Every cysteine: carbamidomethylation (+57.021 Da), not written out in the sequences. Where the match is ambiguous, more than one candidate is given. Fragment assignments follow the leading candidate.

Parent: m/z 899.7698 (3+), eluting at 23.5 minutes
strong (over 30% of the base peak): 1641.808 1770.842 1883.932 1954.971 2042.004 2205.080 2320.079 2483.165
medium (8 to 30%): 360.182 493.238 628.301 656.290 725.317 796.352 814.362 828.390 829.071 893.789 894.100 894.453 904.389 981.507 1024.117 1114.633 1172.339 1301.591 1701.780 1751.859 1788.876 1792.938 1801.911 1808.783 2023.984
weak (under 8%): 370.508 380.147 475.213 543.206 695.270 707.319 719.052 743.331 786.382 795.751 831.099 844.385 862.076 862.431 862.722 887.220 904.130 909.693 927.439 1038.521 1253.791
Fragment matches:
380.147 internal-TYD
475.213 b4-H2O
493.238 b4
543.206 internal-TYDY
628.301 a5
656.290 b5
725.317 b6-H2O
743.331 b6
796.352 b7-H2O
814.362 b7
828.390 y21^3+
862.076 y22^3+
862.431 y7-H2O
894.100 precursor-NH3^3+
927.439 b8
981.507 y8
1641.808 y14
1770.842 y15
1883.932 y16
1954.971 y17
2023.984 y18-H2O
2042.004 y18
2205.080 y19
2320.079 y20
2483.165 y21
Rank 1: ITYDYSALEPFVDTTTMNIHHTK [good]
Modified residues: none; Monoisotopic mass: 2696.2792 Da; Precursor mass error: +3.1 ppm; Matched intensity: 71%; Bond coverage: 10 of 22; Protein match: Superoxide dismutase (P43SY_007934, A0AAD5QAV2); Precursor neutral mass: 2696.288 Da; Residues the ladder does not order: P10-T15, T16-K23

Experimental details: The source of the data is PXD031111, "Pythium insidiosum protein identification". This one is from Pythium sp. PV So7. Sample details: strain: Pi-S; material: cell-free culture filtrate; medium: Sabouraud dextrose broth; time: 7 days; treatment: 37 °C (body temperature). Digestion protease: trypsin. Source instrument: Bruker Daltonics micrOTOF series.